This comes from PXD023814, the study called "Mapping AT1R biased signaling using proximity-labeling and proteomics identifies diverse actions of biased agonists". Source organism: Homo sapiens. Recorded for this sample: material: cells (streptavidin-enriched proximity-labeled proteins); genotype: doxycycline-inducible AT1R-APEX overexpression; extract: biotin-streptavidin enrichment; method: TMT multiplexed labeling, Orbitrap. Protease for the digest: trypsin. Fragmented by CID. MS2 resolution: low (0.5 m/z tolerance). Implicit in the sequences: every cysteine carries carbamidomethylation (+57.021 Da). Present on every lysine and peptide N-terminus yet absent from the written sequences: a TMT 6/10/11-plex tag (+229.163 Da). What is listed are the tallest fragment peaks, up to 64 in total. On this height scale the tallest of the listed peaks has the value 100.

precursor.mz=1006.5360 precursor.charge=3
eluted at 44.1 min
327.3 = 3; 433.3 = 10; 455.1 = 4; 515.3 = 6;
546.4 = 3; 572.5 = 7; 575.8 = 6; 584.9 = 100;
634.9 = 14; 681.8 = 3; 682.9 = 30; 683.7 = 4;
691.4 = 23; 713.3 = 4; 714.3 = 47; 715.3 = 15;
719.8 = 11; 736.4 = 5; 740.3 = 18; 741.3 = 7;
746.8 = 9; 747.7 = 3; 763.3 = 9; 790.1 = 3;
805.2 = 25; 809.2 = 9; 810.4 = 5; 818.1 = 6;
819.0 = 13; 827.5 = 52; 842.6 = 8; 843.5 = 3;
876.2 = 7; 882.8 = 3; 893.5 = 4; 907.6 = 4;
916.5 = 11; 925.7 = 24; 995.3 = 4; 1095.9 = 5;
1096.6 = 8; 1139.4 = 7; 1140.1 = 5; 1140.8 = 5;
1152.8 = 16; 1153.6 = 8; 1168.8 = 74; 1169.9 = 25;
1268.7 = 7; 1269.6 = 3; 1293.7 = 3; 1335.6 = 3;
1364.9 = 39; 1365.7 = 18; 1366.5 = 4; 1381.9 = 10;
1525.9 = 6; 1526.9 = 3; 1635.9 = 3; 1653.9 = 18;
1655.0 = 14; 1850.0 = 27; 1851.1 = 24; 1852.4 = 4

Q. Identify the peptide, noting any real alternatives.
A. GDLGPASPSQELGSQPVPGGDGAPALGK (0.99)

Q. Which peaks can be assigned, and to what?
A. 433.3 = y2, 546.4 = y3, 842.6 = y7, 1168.8 = y11, 584.9 = y11++, 1364.9 = y13, 682.9 = y13++, 746.8 = y14++, 515.3 = b3, 572.5 = b4, 1268.7 = b11, 1381.9 = b12, 691.4 = b12++, 1525.9 = b14, 763.3 = b14++, 1653.9 = b15, 1850.0 = b17, 925.7 = b17++, 1152.8 = b23++, 995.3 = y19-H2O++, 1635.9 = b15-H2O, 916.5 = b17-H2O++, 827.5 = b7 or b15++, 843.5 = y7 isotope, 1169.9 = y11 isotope, 1269.6 = b11 isotope, 1365.7 = y13 isotope, 1526.9 = b14 isotope, 1655.0 = b15 isotope, 1851.1 = b17 isotope

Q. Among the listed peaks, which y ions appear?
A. y2, y3, y7, y11, y13 and y14.

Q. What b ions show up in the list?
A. b3, b4, b11, b12, b14, b15, b17 and b23.

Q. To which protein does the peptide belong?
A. Taperin (TPRN, Q4KMQ1), residues 356 to 383.